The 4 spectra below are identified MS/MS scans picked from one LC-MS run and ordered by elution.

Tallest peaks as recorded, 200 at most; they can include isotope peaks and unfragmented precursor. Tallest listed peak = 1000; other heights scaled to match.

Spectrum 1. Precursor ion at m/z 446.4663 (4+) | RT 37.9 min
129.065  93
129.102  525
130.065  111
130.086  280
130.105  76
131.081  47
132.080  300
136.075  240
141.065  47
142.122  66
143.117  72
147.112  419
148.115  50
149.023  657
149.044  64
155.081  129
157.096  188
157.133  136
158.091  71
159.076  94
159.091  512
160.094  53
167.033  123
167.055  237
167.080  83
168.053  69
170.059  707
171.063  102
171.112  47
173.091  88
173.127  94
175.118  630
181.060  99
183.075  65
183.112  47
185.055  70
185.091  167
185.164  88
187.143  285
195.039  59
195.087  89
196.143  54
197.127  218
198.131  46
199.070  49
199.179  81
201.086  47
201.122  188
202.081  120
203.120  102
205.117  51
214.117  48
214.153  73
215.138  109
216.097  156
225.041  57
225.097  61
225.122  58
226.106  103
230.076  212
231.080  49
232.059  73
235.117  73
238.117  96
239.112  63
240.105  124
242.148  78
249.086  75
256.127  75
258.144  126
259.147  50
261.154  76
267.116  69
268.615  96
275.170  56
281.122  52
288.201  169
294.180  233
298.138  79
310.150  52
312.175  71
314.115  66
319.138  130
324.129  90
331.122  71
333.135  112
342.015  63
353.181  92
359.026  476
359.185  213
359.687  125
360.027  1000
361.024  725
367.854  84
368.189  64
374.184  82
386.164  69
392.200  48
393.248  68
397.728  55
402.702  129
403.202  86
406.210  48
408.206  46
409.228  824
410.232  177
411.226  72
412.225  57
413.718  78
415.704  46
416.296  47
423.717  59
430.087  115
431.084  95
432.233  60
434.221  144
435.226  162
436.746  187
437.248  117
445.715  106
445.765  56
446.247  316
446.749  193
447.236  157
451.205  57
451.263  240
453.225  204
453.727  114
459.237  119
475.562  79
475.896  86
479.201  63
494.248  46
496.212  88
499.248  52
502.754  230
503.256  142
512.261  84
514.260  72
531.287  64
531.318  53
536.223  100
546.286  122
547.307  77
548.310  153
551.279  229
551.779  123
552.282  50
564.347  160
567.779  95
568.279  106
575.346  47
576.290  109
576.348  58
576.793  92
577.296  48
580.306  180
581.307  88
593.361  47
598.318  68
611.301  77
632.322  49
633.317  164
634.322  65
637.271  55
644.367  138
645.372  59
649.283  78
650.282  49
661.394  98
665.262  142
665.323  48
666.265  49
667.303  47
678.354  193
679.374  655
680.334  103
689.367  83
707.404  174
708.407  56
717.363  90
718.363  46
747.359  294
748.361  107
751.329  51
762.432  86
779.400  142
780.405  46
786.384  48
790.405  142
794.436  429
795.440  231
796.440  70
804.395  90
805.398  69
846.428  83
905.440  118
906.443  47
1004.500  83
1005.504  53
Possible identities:
1) WATHGEPSAVNSHPHR (confident)
Monoisotopic mass: 1781.8346 Da; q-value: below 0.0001; From protein: glutamine--fructose-6-phosphate transaminase (isomerizing) (GFPT2, A0A671WGV0); Taxon: Sparus aurata
Identified fragments:
  158.091 y1-NH3
  159.091 W immonium
  160.094 W immonium isotope
  175.118 y1
  205.117 y3^2
  312.175 y2
  367.854 y10^3
  368.189 y10^3 isotope
  374.184 y6^2
  392.200 y3-NH3
  409.228 y3
  410.232 y3 isotope
  423.717 y7^2
  459.237 y8^2
  475.562 y13^3
  475.896 y13^3 isotope
  502.754 y9^2
  503.256 y9^2 isotope
  546.286 y4
  551.279 y10^2
  551.779 y10^2 isotope
  552.282 y10^2 2nd isotope
  633.317 y5
  634.322 y5 isotope
  747.359 y6
  748.361 y6 isotope
  846.428 y7
  1004.500 y9
  1005.504 y9 isotope

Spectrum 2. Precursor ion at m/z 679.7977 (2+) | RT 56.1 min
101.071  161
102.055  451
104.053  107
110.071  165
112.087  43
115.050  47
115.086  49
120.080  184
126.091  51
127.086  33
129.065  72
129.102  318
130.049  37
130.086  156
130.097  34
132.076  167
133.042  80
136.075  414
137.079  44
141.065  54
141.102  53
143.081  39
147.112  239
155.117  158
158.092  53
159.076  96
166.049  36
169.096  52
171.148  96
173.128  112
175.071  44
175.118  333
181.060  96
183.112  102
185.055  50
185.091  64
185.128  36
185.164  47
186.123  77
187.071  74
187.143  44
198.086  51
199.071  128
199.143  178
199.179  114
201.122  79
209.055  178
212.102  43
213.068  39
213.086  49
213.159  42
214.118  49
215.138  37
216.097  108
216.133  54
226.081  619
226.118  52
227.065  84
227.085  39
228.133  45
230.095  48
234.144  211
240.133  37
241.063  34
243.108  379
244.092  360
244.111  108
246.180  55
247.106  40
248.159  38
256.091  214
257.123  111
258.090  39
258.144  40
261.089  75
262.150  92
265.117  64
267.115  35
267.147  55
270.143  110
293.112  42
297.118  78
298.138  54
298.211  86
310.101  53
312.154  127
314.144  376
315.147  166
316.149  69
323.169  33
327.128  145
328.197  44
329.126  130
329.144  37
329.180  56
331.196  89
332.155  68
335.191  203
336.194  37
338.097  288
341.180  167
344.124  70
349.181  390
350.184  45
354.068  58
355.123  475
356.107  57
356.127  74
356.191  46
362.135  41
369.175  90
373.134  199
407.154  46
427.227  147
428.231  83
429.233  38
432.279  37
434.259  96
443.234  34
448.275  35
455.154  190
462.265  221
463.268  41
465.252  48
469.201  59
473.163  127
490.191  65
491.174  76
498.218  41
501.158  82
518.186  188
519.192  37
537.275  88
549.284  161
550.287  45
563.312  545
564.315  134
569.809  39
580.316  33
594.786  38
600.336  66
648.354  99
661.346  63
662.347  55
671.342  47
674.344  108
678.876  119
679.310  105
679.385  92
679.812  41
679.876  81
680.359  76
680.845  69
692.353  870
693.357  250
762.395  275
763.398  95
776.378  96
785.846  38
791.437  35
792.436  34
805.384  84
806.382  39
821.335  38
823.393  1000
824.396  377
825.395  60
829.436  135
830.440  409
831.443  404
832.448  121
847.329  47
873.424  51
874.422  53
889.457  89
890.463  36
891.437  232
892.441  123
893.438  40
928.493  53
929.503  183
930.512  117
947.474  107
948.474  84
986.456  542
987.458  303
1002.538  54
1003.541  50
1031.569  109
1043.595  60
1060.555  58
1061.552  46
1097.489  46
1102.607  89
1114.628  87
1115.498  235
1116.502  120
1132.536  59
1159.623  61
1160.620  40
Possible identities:
1) ENEYMETISSR (confident)
Monoisotopic mass: 1357.5820 Da; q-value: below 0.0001; From protein: BAR/IMD domain-containing adapter protein 2-like 1 (BAIAP2L1, A0A671W163); Taxon: Sparus aurata
Identified fragments:
  102.055 a1
  104.053 M immonium
  112.087 R-NH3 immonium
  136.075 Y immonium
  137.079 Y immonium isotope
  158.092 y1-NH3
  173.128 internal IS-CO
  175.071 internal SS
  175.118 y1
  183.112 internal IS-H2O
  187.143 internal TI-CO
  201.122 internal IS
  215.138 internal TI
  216.097 a2
  226.081 b2-H2O
  227.065 b2-NH3
  227.085 b2-H2O isotope
  244.092 b2
  261.089 internal ME
  262.150 y2
  265.117 internal EY-CO
  293.112 internal EY
  332.155 y3-NH3
  344.124 internal MET-H2O
  349.181 y3
  350.184 y3 isotope
  355.123 b3-H2O
  356.107 b3-NH3
  356.127 b3-H2O isotope
  362.135 internal MET
  373.134 b3
  407.154 internal NEY
  462.265 y4
  463.268 y4 isotope
  518.186 b4-H2O
  519.192 b4-H2O isotope
  563.312 y5
  564.315 y5 isotope
  674.344 y6-H2O
  692.353 y6
  693.357 y6 isotope
  805.384 y7-H2O
  806.382 y7-H2O isotope
  823.393 y7
  824.396 y7 isotope
  825.395 y7 2nd isotope
  986.456 y8
  987.458 y8 isotope
  1097.489 y9-H2O
  1115.498 y9
  1116.502 y9 isotope

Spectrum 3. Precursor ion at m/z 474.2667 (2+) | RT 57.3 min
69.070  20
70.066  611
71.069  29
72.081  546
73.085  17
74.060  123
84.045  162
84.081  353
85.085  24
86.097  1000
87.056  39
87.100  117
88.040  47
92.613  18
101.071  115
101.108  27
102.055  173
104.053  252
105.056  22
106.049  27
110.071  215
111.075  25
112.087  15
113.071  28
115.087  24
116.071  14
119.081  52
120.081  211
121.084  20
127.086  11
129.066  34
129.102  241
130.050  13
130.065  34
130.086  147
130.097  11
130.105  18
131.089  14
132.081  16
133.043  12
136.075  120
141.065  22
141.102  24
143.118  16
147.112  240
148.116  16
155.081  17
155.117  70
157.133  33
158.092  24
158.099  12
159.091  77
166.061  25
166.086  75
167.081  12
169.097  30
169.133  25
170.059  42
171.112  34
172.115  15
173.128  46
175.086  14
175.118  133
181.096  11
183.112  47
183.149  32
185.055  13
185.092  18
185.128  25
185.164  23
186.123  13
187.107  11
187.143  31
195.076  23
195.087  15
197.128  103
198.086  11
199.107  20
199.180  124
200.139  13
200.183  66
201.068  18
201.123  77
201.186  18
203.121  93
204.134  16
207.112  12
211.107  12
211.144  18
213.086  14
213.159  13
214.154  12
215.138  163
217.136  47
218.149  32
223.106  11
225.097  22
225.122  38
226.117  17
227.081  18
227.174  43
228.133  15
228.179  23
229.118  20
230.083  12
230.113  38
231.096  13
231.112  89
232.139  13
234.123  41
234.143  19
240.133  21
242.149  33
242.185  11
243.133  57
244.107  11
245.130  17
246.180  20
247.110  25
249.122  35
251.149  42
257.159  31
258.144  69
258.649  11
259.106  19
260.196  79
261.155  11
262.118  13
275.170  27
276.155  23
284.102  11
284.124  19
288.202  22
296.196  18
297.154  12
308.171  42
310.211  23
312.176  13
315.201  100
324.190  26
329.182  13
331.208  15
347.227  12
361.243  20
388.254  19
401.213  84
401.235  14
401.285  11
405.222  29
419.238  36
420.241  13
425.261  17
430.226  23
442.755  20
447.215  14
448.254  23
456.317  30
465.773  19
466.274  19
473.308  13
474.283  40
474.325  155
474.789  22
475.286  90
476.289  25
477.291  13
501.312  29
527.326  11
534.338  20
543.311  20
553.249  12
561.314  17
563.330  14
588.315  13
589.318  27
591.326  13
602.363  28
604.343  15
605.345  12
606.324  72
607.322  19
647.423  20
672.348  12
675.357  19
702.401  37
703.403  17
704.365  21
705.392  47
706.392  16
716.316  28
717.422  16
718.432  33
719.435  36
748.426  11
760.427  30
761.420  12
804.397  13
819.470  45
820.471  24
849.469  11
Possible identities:
1) ELVMSLQK (probable)
Monoisotopic mass: 946.5158 Da; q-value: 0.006; From protein: Envoplakin a (evpla, A0A671YGU6); Taxon: Sparus aurata
Identified fragments:
  72.081 V immonium
  73.085 V immonium isotope
  84.045 E-H2O immonium
  84.081 K-NH3 immonium
  85.085 K-NH3 immonium isotope
  86.097 L/I immonium
  87.100 L/I immonium isotope
  101.071 Q immonium
  101.108 K immonium
  102.055 a1
  104.053 M immonium
  105.056 M immonium isotope
  129.102 y1-H2O
  130.086 y1-NH3
  131.089 y1-NH3 isotope
  147.112 y1
  148.116 y1 isotope
  215.138 a2
  225.122 b2-H2O
  243.133 b2
  257.159 y2-H2O
  258.144 y2-NH3
  275.170 y2
  324.190 b3-H2O
  329.182 internal SLQ
  388.254 y3
  588.315 y5-H2O
  606.324 y5
  607.322 y5 isotope
  705.392 y6
  706.392 y6 isotope

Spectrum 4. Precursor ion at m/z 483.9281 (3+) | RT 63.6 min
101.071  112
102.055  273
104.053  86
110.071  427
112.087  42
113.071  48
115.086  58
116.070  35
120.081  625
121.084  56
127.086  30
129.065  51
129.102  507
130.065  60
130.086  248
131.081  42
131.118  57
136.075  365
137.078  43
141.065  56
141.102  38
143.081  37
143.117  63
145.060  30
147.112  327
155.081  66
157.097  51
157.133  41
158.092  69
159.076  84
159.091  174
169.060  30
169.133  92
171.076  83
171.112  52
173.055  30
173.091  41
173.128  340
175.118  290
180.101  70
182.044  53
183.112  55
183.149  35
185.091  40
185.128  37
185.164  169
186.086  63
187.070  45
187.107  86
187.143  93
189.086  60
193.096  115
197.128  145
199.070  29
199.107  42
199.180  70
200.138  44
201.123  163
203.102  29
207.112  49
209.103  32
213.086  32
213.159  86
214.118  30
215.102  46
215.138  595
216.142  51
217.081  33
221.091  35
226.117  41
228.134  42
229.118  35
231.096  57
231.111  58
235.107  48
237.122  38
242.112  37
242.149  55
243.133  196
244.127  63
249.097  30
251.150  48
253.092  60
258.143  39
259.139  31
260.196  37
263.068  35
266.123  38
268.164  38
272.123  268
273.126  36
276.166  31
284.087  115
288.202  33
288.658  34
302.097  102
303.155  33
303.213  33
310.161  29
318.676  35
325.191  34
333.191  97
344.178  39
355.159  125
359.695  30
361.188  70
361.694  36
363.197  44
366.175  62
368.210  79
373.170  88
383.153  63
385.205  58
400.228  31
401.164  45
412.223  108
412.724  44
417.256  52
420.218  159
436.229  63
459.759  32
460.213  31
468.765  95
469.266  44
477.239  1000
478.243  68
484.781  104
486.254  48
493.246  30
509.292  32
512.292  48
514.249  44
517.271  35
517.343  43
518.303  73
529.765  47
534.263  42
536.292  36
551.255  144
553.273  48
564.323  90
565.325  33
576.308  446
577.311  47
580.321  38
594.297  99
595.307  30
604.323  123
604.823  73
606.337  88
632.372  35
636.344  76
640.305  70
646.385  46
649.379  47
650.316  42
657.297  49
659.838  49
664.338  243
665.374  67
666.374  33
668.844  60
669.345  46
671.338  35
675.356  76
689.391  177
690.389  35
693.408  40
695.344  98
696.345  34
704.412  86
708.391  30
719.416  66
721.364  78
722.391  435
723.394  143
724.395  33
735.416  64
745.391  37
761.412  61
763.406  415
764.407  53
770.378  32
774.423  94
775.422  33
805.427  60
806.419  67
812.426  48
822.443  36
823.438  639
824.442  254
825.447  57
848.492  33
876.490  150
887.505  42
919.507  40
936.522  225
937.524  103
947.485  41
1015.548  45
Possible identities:
1) LEGDVLTGTFNRK (confident)
Monoisotopic mass: 1448.7623 Da; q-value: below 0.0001; From protein: Cellular retinoic acid-binding protein 1 (FABP2, A0A671WDA2); Taxon: Sparus aurata
Identified fragments:
  102.055 E immonium
  112.087 R-NH3 immonium
  120.081 F immonium
  121.084 F immonium isotope
  129.102 y1-H2O
  130.086 y1-NH3
  147.112 y1
  215.138 a2
  216.142 a2 isotope
  243.133 b2
  272.123 internal GDV
  273.126 internal GDV isotope
  284.087 internal EGD-H2O
  302.097 internal EGD
  303.213 y2
  333.191 y5^2
  385.205 internal GDVL
  400.228 y3-NH3
  401.164 internal EGDV
  412.223 y7^2
  412.724 y7^2 isotope
  417.256 y3
  459.759 y8-H2O^2
  468.765 y8^2
  469.266 y8^2 isotope
  486.254 a5
  509.292 y9-H2O^2
  514.249 b5
  518.303 y9^2
  564.323 y4
  565.325 y4 isotope
  604.323 y11^2
  604.823 y11^2 isotope
  659.838 y12-H2O^2
  665.374 y5
  666.374 y5 isotope
  668.844 y12^2
  669.345 y12^2 isotope
  722.391 y6
  723.394 y6 isotope
  724.395 y6 2nd isotope
  805.427 y7-H2O
  806.419 y7-NH3
  823.438 y7
  824.442 y7 isotope
  825.447 y7 2nd isotope
  936.522 y8
  937.524 y8 isotope
Another precursor seems to contribute: GQIHDIVLVGGSTR/3 at m/z 484.60, with y1 175.118, b2 186.086, y2 276.166, y3 363.197, y4 420.218, b4 436.229, y5 477.239, b5 551.255, y6 576.308, b6 664.338, y7 689.391, b7 763.406, b8 876.490

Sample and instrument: The sample comes from Sparus aurata. Enzyme used for proteolysis: trypsin. Analysis was carried out on Q Exactive.